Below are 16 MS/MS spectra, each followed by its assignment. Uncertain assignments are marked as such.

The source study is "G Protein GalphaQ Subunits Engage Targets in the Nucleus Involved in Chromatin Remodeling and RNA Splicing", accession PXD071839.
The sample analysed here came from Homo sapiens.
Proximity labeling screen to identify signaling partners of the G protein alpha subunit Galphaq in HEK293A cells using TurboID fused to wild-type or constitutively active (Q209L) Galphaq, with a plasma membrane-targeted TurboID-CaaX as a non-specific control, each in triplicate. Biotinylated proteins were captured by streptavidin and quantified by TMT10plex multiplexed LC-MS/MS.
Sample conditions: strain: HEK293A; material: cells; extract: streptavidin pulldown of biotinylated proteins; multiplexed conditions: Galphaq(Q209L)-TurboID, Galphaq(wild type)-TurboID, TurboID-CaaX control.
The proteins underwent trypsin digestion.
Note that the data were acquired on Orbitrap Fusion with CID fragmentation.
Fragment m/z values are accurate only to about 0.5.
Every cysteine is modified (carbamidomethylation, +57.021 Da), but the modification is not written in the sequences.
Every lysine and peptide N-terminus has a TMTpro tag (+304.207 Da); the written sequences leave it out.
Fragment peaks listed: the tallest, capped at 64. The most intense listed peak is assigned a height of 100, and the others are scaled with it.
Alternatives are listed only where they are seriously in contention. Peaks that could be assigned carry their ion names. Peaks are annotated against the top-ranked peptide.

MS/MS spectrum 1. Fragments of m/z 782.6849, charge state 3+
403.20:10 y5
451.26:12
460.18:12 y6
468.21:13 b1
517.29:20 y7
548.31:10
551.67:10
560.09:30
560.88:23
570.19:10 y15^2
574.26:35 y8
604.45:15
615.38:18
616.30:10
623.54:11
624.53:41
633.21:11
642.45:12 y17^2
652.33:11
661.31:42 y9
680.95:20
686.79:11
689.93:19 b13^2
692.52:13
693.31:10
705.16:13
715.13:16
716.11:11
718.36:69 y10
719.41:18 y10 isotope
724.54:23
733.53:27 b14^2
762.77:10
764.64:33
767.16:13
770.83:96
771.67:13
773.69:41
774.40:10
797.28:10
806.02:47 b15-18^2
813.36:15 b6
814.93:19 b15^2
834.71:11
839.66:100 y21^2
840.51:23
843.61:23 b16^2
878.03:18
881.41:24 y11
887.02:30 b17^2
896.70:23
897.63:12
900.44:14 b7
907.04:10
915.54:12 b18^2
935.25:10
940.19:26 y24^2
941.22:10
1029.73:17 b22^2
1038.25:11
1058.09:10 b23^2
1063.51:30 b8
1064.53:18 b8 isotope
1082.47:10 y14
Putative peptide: YGSGGSSYGSGGGSYGSGGGGGGGR - 99%
Elemental formula: C89[13C]7H141N29[15N]2O38
Calculated mass: 2345.0229 Da
Protein match: Keratin, type II cytoskeletal 1 (KRT1, P04264)
Protein's organism: Homo sapiens

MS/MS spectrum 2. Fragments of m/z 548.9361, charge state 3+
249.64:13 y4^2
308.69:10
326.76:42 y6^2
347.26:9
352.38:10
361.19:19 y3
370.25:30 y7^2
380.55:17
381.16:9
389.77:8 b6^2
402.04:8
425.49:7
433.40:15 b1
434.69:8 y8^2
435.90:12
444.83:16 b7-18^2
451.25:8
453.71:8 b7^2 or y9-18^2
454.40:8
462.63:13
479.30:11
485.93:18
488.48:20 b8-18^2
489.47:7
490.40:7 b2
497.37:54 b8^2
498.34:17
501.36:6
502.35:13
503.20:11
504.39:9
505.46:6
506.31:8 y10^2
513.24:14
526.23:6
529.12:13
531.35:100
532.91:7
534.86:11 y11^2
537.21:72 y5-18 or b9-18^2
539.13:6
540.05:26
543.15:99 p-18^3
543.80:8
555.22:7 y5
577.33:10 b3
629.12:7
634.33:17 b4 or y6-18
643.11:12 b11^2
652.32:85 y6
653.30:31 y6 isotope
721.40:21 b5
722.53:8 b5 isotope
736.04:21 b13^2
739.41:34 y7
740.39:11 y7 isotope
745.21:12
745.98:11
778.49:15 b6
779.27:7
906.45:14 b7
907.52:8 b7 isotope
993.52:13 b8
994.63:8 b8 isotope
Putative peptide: QGSGSGQSPGHGQ[Deamidated]R - 95%
Elemental formula: C59[13C]7H106N22[15N]2O25
Calculated mass: 1643.7936 Da
Protein match: Hornerin (HRNR, Q86YZ3)
Protein's organism: Homo sapiens

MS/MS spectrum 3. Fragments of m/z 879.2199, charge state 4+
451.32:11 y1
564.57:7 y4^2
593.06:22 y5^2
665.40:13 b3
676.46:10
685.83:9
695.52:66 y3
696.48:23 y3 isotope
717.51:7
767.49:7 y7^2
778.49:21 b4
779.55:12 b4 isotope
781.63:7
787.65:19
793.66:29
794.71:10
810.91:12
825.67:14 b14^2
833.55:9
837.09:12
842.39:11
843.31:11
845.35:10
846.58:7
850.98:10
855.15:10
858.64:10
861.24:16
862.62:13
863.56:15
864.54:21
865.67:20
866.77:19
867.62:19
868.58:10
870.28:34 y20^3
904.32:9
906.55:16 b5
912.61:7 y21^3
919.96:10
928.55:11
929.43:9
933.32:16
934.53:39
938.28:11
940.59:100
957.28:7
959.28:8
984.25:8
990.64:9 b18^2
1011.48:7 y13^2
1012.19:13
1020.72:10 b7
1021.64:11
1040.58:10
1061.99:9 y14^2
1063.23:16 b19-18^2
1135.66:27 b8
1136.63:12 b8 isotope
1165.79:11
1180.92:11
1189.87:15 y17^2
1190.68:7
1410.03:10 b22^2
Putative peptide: NFVIQGGDPTGTGTGGESYWGKPFK isolated at M+1 - 90% / NFVIQ[Deamidated]GGDPTGTGTGGESYWGKPFK - 5%
Either deamidation, or the instrument picked a heavier isotope.
Elemental formula: C142[13C]21H245N33[15N]6O46
Calculated mass: 3511.8558 Da
Protein match: RING-type E3 ubiquitin-protein ligase PPIL2 (PPIL2, Q13356)
Protein's organism: Homo sapiens

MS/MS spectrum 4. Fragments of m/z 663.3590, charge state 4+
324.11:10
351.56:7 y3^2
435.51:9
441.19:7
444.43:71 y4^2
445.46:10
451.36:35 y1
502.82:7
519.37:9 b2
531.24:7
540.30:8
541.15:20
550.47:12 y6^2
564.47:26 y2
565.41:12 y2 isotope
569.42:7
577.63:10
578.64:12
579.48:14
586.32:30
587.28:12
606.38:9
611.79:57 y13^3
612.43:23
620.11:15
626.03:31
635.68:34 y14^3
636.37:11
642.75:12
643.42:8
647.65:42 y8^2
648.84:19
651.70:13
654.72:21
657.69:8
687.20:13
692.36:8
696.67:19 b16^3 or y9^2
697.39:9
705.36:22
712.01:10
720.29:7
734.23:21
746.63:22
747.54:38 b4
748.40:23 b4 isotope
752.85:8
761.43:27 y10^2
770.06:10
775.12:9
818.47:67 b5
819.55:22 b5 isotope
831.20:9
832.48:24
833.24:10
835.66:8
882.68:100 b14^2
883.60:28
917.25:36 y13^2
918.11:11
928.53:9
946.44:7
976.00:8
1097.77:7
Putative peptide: VDIN[Deamidated]APDVEVHGPDWHLK - 95%
Elemental formula: C108[13C]14H186N26[15N]4O35
Calculated mass: 2649.4048 Da
Protein match: Neuroblast differentiation-associated protein AHNAK (AHNAK, Q09666)
Protein's organism: Homo sapiens

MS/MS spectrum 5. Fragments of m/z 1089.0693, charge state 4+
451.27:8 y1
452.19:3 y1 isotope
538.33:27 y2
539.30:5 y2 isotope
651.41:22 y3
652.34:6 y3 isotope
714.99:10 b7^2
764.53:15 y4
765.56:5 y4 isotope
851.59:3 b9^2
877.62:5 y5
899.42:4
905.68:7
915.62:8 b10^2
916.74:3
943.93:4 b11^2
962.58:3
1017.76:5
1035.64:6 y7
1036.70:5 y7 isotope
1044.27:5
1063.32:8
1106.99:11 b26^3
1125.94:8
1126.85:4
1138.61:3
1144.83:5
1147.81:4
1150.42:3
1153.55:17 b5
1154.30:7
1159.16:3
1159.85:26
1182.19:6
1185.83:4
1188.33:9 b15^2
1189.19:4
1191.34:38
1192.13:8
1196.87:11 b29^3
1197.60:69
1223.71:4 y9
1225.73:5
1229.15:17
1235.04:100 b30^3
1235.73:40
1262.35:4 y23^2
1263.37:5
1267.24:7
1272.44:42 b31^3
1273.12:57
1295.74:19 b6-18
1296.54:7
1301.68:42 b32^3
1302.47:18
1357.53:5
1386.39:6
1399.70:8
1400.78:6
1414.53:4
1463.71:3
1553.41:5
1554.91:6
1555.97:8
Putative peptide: KEAESCDCLQGFQLTHSLGGGTGSGMGTLLISK isolated at M+1 - 55% / KEAESCDCLQGFQ[Deamidated]LTHSLGGGTGSGMGTLLISK - 20% / KEAESCDCLQ[Deamidated]GFQLTHSLGGGTGSGMGTLLISK - 10% / something else - 15%

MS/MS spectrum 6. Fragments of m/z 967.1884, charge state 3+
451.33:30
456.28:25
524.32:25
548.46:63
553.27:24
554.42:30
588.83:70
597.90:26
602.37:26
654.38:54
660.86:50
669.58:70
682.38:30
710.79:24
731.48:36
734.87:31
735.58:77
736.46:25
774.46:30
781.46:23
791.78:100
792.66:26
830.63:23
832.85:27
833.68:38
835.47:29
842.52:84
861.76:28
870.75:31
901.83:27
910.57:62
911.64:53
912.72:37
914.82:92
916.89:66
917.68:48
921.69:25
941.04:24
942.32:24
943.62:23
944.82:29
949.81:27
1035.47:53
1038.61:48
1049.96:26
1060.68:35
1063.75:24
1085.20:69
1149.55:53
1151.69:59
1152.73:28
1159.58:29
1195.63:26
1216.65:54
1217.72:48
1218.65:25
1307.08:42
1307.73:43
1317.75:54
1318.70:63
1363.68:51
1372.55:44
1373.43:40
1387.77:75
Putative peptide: unknown

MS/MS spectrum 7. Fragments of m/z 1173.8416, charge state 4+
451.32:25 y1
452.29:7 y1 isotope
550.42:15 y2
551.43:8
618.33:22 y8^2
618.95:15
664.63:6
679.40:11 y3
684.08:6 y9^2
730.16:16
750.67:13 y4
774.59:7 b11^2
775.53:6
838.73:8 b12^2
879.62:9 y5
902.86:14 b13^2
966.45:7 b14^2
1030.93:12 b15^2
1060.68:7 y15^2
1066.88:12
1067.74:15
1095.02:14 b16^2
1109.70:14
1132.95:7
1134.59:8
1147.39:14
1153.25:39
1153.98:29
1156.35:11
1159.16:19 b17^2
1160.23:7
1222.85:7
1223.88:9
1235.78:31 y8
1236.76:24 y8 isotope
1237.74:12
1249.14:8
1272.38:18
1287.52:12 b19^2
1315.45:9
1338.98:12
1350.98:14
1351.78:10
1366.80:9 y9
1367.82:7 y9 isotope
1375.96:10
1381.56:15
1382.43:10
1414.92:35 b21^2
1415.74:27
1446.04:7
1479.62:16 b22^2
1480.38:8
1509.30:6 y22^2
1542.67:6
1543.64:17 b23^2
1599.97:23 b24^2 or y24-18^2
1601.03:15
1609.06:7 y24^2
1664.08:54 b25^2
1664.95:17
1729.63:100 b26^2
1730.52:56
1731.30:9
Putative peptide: TQHEEFVTSLAQQQQ[Deamidated]QQQQQQQQLQMPQMEAEVK - 35% / TQHEEFVTSLAQQ[Deamidated]QQQQQQQQQQLQMPQMEAEVK - 15% / TQHEEFVTSLAQQQQQ[Deamidated]QQQQQQQLQMPQMEAEVK - 15% / TQHEEFVTSLAQ[Deamidated]QQQQQQQQQQQLQMPQMEAEVK - 10% / something else - 25%
The site of the modification is ambiguous.

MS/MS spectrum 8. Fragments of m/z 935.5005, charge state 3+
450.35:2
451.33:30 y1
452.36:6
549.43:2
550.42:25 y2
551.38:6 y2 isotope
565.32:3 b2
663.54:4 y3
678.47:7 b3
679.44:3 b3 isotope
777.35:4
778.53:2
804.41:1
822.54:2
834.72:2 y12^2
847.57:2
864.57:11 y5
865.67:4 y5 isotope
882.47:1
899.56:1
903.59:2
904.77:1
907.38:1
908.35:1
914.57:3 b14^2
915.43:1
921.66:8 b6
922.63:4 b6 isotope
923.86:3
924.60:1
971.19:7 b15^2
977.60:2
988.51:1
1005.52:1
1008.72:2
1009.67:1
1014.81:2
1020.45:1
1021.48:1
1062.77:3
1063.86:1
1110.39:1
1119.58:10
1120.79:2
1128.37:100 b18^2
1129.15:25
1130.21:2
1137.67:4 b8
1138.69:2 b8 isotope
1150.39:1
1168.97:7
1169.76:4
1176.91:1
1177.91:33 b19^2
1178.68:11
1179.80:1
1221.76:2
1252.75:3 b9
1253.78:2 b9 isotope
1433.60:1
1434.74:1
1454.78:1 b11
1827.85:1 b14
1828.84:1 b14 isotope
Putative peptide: FIIGSVSEDN[Deamidated]SEDEISNLVK - 95%
Elemental formula: C110[13C]14H200N24[15N]4O44
Calculated mass: 2803.4624 Da
Protein match: Acetyl-CoA carboxylase 1 (ACACA, Q13085)
Protein's organism: Homo sapiens

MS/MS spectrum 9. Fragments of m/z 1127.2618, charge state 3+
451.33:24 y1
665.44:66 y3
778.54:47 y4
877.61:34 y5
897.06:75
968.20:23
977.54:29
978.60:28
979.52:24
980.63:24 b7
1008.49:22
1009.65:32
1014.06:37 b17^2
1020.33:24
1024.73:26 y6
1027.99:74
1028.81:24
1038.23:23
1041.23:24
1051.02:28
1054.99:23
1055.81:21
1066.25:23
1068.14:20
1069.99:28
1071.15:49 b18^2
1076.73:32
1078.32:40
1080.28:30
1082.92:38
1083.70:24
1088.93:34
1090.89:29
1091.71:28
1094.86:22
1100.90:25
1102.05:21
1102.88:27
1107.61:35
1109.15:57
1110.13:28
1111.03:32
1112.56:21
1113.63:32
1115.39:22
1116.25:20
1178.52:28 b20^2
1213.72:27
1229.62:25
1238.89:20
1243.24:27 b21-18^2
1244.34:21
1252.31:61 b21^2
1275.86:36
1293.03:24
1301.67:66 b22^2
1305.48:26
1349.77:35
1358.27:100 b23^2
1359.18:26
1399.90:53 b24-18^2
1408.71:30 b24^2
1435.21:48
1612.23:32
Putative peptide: HTGPGLLSMANQGQN[Deamidated]TNNSQFVITLK - 25% / HTGPGLLSMANQGQNTN[Deamidated]NSQFVITLK - 20% / HTGPGLLSMAN[Deamidated]QGQNTNNSQFVITLK - 15% / HTGPGLLSMANQ[Deamidated]GQNTNNSQFVITLK - 10% / something else - 30%
The site of the modification is ambiguous.

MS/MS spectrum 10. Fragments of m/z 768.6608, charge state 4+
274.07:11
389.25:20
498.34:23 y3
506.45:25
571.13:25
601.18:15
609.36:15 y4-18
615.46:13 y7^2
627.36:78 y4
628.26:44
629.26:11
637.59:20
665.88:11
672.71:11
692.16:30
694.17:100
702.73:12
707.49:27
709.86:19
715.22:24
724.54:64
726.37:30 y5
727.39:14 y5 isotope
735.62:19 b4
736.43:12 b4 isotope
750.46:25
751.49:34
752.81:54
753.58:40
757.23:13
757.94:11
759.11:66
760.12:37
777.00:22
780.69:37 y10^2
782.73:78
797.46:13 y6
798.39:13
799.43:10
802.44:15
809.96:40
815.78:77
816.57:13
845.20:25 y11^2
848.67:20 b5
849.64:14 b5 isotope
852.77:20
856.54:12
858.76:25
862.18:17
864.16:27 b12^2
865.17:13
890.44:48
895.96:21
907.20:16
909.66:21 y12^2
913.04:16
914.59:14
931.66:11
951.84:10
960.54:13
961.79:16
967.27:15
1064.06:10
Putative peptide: FLGLLYELEENTDKAVECYR isolated at M+1 - 75% / FLGLLYELEEN[Deamidated]TDKAVECYR - 10%
Either deamidation, or the instrument picked a heavier isotope.
Protein match: E3 SUMO-protein ligase RanBP2 (RANBP2, P49792)
Protein's organism: Homo sapiens

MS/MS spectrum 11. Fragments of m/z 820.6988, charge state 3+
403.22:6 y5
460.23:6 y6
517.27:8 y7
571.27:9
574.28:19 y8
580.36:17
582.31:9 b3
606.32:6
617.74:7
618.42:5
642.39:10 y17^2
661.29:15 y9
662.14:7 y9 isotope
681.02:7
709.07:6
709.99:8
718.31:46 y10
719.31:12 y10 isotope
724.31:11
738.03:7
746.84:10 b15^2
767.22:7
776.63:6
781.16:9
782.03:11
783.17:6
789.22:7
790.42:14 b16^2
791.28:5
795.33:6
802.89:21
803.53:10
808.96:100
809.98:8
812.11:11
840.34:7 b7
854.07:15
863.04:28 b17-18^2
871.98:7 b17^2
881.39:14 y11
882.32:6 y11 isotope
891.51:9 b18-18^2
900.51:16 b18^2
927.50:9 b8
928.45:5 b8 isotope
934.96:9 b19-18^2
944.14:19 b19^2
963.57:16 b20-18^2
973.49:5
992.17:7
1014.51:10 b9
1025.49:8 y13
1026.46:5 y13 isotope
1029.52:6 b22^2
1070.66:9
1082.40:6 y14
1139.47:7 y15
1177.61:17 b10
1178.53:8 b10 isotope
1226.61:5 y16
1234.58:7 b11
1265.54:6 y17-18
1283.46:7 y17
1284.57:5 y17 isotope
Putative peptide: GGYGSGGSSYGSGGGSYGSGGGGGGGR - 99%
Elemental formula: C93[13C]7H147N31[15N]2O40
Calculated mass: 2459.0659 Da
Protein match: Keratin, type II cytoskeletal 1 (KRT1, P04264)
Protein's organism: Homo sapiens

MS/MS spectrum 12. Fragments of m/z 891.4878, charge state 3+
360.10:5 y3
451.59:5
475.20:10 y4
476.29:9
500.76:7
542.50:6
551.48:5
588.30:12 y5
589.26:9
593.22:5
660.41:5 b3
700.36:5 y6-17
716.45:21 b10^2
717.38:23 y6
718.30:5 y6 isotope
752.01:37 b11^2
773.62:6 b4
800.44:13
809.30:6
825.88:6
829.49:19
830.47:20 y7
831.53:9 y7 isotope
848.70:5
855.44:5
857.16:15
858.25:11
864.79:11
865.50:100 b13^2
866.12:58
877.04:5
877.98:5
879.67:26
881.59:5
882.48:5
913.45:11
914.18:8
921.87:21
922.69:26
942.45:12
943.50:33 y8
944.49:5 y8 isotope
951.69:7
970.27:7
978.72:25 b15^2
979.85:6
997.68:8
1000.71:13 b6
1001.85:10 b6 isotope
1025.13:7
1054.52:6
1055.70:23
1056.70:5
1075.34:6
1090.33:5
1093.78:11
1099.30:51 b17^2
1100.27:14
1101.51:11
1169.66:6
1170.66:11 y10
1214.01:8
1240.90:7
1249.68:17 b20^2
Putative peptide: NQILNLTTDNANILLQ[Deamidated]IDNAR - 50% / NQILNLTTDNANILLQIDN[Deamidated]AR - 30% / NQILNLTTDNANILLQIDNAR isolated at M+1 - 5% / something else - 15%
Protein match: Keratin, type I cytoskeletal 10 (KRT10, P13645)
Protein's organism: Homo sapiens

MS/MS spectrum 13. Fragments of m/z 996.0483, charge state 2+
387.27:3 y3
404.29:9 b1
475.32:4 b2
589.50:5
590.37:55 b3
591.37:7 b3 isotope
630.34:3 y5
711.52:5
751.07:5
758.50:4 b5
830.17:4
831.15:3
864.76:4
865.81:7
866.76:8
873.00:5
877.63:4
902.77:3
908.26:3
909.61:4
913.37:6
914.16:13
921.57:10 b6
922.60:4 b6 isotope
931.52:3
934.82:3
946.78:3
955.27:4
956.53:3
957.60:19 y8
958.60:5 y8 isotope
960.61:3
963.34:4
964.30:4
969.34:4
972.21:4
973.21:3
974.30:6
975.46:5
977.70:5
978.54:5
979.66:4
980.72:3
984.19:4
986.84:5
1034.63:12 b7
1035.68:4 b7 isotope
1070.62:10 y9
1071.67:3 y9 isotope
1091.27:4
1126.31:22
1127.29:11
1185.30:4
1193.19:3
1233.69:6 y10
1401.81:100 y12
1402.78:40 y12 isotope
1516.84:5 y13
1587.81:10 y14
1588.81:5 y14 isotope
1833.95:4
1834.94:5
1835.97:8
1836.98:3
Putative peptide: VADPAYLPTQ[Deamidated]QDVLR - 85% / VADPAYLPTQQ[Deamidated]DVLR - 10%
The site of the modification is ambiguous.
Elemental formula: C83[13C]7H144N20[15N]2O28
Calculated mass: 1990.0696 Da
Protein match: Guanine nucleotide-binding protein G(q) subunit alpha (GNAQ, P50148)
Protein's organism: Homo sapiens

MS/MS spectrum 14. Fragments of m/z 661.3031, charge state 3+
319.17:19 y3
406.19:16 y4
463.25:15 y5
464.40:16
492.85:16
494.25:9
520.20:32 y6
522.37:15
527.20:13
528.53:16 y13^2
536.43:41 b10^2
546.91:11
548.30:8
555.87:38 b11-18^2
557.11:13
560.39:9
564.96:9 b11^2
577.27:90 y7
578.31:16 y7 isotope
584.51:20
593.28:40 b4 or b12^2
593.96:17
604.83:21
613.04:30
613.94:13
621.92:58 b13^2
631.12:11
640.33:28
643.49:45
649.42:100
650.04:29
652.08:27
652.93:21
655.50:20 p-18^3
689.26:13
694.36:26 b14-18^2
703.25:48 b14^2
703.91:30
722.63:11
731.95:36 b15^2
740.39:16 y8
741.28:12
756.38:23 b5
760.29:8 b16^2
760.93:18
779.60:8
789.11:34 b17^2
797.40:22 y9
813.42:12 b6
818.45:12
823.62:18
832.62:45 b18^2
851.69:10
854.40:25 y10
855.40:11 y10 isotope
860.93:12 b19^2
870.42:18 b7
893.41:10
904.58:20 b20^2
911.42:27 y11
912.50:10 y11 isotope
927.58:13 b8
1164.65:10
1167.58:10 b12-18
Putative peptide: SGGSYGGGGSGGGYGGGSGSR - 99%
Elemental formula: C73[13C]7H121N25[15N]2O32
Calculated mass: 1980.8846 Da
Protein match: Keratin, type I cytoskeletal 9 (KRT9, P35527)
Protein's organism: Homo sapiens

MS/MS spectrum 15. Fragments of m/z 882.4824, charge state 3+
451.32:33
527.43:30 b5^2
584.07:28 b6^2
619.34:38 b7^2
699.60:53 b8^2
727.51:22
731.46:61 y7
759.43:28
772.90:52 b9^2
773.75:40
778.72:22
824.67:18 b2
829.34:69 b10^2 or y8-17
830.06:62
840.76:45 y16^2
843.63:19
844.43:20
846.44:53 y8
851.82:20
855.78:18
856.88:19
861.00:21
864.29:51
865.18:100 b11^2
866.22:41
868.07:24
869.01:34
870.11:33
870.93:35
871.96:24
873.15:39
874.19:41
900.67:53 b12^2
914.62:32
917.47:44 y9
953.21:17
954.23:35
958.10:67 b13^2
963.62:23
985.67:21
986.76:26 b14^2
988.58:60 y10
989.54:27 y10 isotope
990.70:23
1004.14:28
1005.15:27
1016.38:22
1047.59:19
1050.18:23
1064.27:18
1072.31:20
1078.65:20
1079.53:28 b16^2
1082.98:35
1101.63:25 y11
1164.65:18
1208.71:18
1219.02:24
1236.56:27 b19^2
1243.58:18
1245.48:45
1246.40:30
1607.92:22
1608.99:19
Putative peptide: KSAASIACFLAAN[Deamidated]GADLSIR - 99%
Elemental formula: C103[13C]14H195N27[15N]4O35S
Calculated mass: 2644.4504 Da
Protein match: E3 ubiquitin-protein ligase MIB1 (MIB1, Q86YT6)
Protein's organism: Homo sapiens

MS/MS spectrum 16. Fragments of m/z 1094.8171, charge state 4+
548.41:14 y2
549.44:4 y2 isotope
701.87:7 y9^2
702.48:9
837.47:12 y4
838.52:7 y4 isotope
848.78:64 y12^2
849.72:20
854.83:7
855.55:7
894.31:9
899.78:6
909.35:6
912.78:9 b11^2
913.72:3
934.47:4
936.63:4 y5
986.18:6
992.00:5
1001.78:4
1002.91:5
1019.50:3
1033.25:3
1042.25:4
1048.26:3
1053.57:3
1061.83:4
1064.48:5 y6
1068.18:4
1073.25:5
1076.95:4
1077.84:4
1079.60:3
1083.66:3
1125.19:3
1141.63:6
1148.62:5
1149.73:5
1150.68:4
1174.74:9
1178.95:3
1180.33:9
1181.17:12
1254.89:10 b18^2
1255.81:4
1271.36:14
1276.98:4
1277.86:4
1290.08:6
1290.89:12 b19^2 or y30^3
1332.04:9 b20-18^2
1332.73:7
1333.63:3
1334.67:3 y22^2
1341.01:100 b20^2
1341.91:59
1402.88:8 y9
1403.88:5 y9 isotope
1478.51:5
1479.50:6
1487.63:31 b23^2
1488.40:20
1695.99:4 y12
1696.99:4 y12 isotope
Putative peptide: DSSTSYTETKDPSSGQ[Deamidated]EVATPPVPQLQVCEPK - 30% / DSSTSYTETKDPSSGQEVATPPVPQLQVCEPK isolated at M+1 - 25% / DSSTSYTETKDPSSGQEVATPPVPQ[Deamidated]LQVCEPK - 10% / something else - 35%